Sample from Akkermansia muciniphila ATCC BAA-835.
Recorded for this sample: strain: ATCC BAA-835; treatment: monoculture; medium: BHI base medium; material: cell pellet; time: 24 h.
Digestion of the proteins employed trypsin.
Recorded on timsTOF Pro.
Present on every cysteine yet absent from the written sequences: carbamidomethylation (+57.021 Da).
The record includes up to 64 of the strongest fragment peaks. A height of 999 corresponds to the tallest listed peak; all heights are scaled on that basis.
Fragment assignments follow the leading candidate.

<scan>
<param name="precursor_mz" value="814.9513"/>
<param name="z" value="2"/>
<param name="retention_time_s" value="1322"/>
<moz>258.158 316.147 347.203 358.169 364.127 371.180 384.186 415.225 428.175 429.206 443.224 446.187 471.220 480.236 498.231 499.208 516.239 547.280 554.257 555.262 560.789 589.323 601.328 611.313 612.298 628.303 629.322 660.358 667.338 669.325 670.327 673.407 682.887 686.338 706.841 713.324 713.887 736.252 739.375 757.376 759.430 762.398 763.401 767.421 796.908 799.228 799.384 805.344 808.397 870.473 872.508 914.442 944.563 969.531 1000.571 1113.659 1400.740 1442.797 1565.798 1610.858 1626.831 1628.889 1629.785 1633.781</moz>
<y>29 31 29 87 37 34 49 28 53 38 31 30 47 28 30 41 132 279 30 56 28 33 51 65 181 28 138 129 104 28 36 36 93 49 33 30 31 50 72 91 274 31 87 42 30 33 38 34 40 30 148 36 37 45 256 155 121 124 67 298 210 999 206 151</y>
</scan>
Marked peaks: {"347.203": "y3 +ATR", "547.280": "y5 +AE", "660.358": "y6 +L", "759.430": "y7 +V", "872.508": "y8 +I", "1000.571": "y10 +GA", "1113.659": "y11 +L", "1442.797": "y15", "358.169": "b4", "516.239": "b6 +SA", "629.322": "b7 +L", "686.338": "b8 +G", "757.376": "b9 +A", "870.473": "b10 +I", "969.531": "b11 +V", "258.158": "y2-H2O", "428.175": "b5-NH3", "498.231": "b6-H2O", "499.208": "b6-NH3", "611.313": "b7-H2O", "612.298": "b7-NH3", "669.325": "b8-NH3", "739.375": "b9-H2O", "601.328": "a7", "1628.889": "p"}
Putative peptide: SVGNSALGAIVLAEATR - 99%
PTMs: none
Elemental formula: C69H121N21O24
Calculated mass: 1627.8893 Da
Mass error: -0.8 ppm
Share of listed intensity explained: 59%
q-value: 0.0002
Source protein: Fructose-bisphosphate aldolase (Amuc_0721, B2UQ23)
Residues: 64-80
Termini: one end was not made by the enzyme
Order not fixed by the main ion series: S1-V2, G3-N4, S5-A6, A13-E14, A15-R17